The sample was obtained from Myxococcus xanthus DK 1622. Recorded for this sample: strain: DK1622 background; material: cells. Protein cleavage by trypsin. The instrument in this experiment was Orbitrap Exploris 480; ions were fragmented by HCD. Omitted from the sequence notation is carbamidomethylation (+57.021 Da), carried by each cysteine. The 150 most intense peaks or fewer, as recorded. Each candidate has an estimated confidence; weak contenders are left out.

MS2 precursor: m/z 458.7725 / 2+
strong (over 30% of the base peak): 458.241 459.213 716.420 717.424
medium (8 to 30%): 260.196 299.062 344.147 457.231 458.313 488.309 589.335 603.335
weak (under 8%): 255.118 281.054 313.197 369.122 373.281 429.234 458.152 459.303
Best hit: SLLDDLLK, 99%
Mods: none | Elemental formula: C41H73N9O14 | Calculated mass: 915.5277 Da | Precursor mass error: +3.0 ppm | Explained intensity: 55% | Cleavages seen: 5 of 7 | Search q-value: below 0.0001 | Source protein: Uncharacterized protein (MXAN_1626, Q1DBU5) | Protein's organism: Myxococcus xanthus | Residues the ladder does not order: S1-L2, L7-K8
Ion assignments: y2 260.196; LDD internal 344.147; y3 373.281; b4 429.234; LLDD internal 457.231; y4 488.309; y5 603.335; y6 716.420; y6 M+1 717.424